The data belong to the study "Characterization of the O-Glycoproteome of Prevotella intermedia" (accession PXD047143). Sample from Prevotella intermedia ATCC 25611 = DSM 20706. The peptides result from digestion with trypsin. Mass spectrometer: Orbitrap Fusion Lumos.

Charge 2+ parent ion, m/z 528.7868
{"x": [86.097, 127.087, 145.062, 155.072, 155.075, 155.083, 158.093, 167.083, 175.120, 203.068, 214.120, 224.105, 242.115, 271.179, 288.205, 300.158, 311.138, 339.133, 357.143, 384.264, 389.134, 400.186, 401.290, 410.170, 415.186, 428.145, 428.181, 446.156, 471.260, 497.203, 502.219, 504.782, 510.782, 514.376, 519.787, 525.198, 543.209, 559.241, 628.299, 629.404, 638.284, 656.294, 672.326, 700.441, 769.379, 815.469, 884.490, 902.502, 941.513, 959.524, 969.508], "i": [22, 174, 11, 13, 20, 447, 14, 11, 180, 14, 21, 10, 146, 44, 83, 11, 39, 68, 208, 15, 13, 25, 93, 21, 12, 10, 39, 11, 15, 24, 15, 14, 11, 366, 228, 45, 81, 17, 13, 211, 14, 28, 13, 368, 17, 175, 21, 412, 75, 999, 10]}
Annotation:
86.097 → L/I immonium
127.087 → a2
145.062 → int GS
155.083 → b2
158.093 → y1-NH3
175.120 → y1
203.068 → int SD
214.120 → a3
224.105 → b3-H2O
242.115 → b3
271.179 → y2-NH3
288.205 → y2
300.158 → int ADL
339.133 → b4-H2O
357.143 → b4
384.264 → y3-NH3
389.134 → int SDAD
400.186 → a5
401.290 → y3
410.170 → b5-H2O
415.186 → int DADL
428.181 → b5
471.260 → y9-H2O++
514.376 → y4
519.787 → precursor-H2O++
525.198 → b6-H2O
543.209 → b6
628.299 → a7
629.404 → y5
638.284 → b7-H2O
656.294 → b7
700.441 → y6
769.379 → b8
815.469 → y7
884.490 → y8-H2O
902.502 → y8
941.513 → y9-H2O
959.524 → y9
Match: PGSDADLILR
Reliability: very strong, 99%
PTMs: none; Chemical formula: C45H77N13O16; Monoisotopic mass: 1055.5611 Da; Mass error: -2.0 ppm; Matched intensity: 96%; Cleavages seen: 9 of 9; Observed mass: 1055.559 Da